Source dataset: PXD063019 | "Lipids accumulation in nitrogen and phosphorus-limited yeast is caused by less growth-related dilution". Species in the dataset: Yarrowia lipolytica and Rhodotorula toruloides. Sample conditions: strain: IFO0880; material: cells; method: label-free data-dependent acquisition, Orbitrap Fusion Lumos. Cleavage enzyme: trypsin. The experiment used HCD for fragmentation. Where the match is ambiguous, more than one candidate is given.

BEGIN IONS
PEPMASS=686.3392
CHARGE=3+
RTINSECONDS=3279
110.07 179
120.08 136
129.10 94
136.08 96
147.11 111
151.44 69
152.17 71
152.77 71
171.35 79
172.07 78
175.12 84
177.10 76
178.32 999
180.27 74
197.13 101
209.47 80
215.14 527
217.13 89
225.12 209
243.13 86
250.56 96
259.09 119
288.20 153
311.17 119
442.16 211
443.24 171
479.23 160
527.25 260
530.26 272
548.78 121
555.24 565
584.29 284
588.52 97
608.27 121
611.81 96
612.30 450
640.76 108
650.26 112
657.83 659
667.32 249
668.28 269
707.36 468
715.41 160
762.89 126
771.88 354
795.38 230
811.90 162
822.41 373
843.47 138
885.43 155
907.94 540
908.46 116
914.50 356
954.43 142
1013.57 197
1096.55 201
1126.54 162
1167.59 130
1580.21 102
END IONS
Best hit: ELGNTEVFASTLQHSPNGR
Reliability: 99%
Mods: none; Calculated mass: 2055.9974 Da; Share of listed intensity explained: 45%; Bonds covered: 12 of 18; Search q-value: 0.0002; Observed mass: 2055.996 Da
Assignments: 657.83 [y12^2], 907.94 [y17^2], 215.14 [a2], 707.36 [y13^2], 822.41 [y15^2], 771.88 [y14^2], 584.29 [y11^2], 530.26 [y5], 667.32 [y6], 795.38 [y7], 225.12 [b2-18], 1096.55 [y10], 110.07 [H immonium], 120.08 [F immonium], 1167.59 [y11], 762.89 [y14-18^2], 548.78 [y10^2], 908.46 [y8], 243.13 [b2], 175.12 [y1], 172.07 [internal-GN]